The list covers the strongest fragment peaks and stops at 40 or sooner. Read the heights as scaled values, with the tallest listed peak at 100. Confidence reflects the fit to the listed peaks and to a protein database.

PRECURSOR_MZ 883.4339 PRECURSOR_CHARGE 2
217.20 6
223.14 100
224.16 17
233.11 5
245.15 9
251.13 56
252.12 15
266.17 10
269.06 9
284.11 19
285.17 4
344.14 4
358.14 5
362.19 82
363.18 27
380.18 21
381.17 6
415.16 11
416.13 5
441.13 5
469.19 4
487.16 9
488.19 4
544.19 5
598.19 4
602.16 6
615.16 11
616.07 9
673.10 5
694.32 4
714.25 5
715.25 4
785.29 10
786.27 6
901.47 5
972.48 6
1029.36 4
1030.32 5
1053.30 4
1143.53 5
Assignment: HIEPFIEDAVAEMHK - very strong
Modifications: none
Error: +1.6 ppm
Share of listed intensity explained: 72%
Bonds covered: 9 of 14
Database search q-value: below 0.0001
Organism: Bacillus subtilis
Neutral mass: 1764.853 Da
Order not fixed by the main ion series: H1-I2, P4-I6, E7-D8, H14-K15
Matched peaks:
mz,ion
223.14,a2
362.19,b3-H2O
251.13,b2
363.18,b3-H2O isotope
380.18,b3
284.11,y2
615.16,y5
415.16,y3
266.17,y2-H2O
785.29,y7
381.17,b3 isotope
786.27,y7 isotope
714.25,y6
233.11,b2-H2O
544.19,y4
1029.36,y9
598.19,y5-NH3

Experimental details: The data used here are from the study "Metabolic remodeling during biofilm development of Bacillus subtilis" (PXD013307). The sample was obtained from Bacillus subtilis subsp. subtilis NCIB 3610 = ATCC 6051 = DSM 10. Sample details: strain: NCIB 3610; material: pellicle biofilm cells; time: 32 h. Cleaved with trypsin. Peptide fragmentation: HCD. Fragment masses are of low resolution, good to about 0.5 m/z.